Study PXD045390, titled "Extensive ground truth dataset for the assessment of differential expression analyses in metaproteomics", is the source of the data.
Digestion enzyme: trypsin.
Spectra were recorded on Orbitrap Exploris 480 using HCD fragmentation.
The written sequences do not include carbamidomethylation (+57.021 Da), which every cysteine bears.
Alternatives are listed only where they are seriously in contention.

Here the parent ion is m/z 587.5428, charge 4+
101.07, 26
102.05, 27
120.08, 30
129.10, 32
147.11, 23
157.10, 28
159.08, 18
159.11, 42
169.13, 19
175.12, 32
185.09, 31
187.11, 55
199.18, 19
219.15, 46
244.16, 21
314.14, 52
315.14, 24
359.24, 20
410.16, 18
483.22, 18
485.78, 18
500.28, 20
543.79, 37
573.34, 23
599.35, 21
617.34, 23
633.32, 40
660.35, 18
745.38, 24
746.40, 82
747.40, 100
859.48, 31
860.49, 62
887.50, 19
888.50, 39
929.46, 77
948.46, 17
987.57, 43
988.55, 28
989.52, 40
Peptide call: EGSGGLVPVGTTGESPTLSHAEHK [tentative]
Fragment assignments:
101.07, 26 (none)
102.05, 27 (a(1))
120.08, 30 (none)
129.10, 32 (y(1)-H2O)
147.11, 23 (y(1))
157.10, 28 (none)
159.08, 18 (a(2))
159.11, 42 (none)
169.13, 19 (none)
175.12, 32 (none)
185.09, 31 (none)
187.11, 55 (none)
199.18, 19 (none)
219.15, 46 (none)
244.16, 21 (none)
314.14, 52 (none)
315.14, 24 (none)
359.24, 20 (none)
410.16, 18 (none)
483.22, 18 (b(6)-H2O)
485.78, 18 (none)
500.28, 20 (none)
543.79, 37 (none)
573.34, 23 (none)
599.35, 21 (none)
617.34, 23 (none)
633.32, 40 (none)
660.35, 18 (none)
745.38, 24 (none)
746.40, 82 (none)
747.40, 100 (none)
859.48, 31 (none)
860.49, 62 (none)
887.50, 19 (none)
888.50, 39 (none)
929.46, 77 (none)
948.46, 17 (none)
987.57, 43 (none)
988.55, 28 (none)
989.52, 40 (none)